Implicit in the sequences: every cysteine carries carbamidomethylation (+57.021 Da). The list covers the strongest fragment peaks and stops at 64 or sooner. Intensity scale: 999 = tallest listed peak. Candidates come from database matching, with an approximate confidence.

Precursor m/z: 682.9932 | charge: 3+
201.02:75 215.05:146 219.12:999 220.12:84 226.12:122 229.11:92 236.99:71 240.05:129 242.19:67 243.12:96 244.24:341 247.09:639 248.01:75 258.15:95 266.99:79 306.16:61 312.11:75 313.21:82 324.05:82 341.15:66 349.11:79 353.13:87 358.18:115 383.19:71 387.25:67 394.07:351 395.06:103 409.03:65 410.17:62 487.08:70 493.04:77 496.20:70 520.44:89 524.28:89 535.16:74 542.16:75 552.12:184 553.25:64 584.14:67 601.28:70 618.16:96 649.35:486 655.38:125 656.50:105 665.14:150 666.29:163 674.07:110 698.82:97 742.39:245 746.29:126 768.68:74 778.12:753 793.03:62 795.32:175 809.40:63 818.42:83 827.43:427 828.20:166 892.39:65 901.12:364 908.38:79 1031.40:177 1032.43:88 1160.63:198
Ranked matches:
* DMFVASVHEGLDKMENPK (prob. 99%)
Molecular formula: C88H139N23O29S2 | Calculated monoisotopic mass: 2045.9550 Da | Error: +1.3 ppm | Backbone bonds with an ion: 13 of 17 | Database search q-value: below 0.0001 | Protein's organism: Bacillus subtilis | Measured neutral mass: 2045.958 Da
Annotation:
- y2, 244.24
- y3, 358.18
- y4, 487.08
- y5, 618.16
- y6, 746.29
- y9, 1031.40
- y10, 1160.63
- y11++, 649.35
- y12++, 698.82
- y13++, 742.39
- y14++, 778.12
- y15++, 827.43
- y15+++, 552.12
- y16++, 901.12
- b2, 247.09
- b3, 394.07
- b4, 493.04
- y2-H2O, 226.12
- y3-NH3, 341.15
- y15-H2O++, 818.42
- b2-H2O, 229.11
- a2, 219.12
- b3 isotope, 395.06
- y9 isotope, 1032.43

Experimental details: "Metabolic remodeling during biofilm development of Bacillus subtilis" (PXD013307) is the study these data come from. The sample under study is from Bacillus subtilis subsp. subtilis NCIB 3610 = ATCC 6051 = DSM 10. Conditions of this sample: strain: NCIB 3610; material: pellicle biofilm cells; time: 32 h. The enzyme used for digestion was trypsin. Peptide fragmentation: HCD. Low-resolution MS/MS; allow 0.5 m/z on fragment masses.